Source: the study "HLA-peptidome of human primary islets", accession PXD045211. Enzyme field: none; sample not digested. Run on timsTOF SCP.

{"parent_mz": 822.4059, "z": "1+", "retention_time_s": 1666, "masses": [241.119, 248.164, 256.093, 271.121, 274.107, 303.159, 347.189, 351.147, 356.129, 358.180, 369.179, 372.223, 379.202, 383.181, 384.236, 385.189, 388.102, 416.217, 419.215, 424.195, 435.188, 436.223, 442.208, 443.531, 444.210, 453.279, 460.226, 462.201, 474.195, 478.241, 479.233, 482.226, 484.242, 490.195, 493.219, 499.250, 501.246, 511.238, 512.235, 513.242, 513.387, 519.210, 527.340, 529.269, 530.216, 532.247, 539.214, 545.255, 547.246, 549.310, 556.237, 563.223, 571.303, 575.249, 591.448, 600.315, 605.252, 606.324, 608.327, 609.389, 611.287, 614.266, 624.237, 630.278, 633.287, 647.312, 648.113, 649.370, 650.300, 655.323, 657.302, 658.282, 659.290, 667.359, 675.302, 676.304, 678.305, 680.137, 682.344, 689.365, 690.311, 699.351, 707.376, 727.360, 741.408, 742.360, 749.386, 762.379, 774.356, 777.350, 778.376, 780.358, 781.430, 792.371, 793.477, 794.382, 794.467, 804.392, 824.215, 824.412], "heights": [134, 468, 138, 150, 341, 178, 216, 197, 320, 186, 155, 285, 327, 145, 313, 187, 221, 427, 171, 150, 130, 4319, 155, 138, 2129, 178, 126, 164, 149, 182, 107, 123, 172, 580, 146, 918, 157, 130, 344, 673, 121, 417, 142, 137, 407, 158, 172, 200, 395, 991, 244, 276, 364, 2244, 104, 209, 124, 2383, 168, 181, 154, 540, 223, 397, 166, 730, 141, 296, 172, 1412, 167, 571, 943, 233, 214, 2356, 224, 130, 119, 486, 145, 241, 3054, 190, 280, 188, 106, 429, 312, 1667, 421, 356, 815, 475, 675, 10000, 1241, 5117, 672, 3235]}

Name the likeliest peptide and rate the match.
DTGIGMTK (prob. 99%)

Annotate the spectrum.
248.164 -> y2 | 274.107 -> b3 | 369.179 -> b4-H2O | 379.202 -> y3 | 416.217 -> a5 | 436.223 -> y4 | 444.210 -> b5 | 549.310 -> y5 | 575.249 -> b6 | 606.324 -> y6 | 658.282 -> b7-H2O | 676.304 -> b7 | 689.365 -> y7-H2O | 707.376 -> y7 | 804.392 -> precursor-H2O

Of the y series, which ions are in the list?
y2, y3, y4, y5, y6 and y7.